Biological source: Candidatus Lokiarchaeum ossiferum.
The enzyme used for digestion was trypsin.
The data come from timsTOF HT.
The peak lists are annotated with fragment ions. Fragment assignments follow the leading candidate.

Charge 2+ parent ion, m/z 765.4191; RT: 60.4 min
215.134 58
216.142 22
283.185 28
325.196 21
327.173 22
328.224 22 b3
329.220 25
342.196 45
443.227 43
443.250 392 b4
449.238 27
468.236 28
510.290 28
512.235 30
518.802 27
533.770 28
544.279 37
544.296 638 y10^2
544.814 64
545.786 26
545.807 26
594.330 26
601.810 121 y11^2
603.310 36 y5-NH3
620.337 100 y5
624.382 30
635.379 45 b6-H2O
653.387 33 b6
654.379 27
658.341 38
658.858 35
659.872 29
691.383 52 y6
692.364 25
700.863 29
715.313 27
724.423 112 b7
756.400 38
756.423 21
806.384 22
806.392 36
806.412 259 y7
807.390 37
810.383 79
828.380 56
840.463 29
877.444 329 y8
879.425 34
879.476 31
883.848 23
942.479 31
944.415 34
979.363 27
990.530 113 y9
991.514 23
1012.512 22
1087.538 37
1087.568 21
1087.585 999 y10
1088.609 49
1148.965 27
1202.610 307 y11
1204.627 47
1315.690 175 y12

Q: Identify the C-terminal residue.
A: Residue: lysine (K).

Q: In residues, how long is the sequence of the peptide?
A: Length: 14 residues.

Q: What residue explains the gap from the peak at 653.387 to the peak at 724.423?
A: The gap amounts to 71.036; the matching residue is alanine (A) at residue mass 71.037.

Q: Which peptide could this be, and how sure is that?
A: TLLDPLADAC(cam)SIIK (99%)

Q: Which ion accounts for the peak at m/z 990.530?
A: m/z 990.530 is labelled y9, which refers to the last 9 residues (LADACSIIK), charge 1+.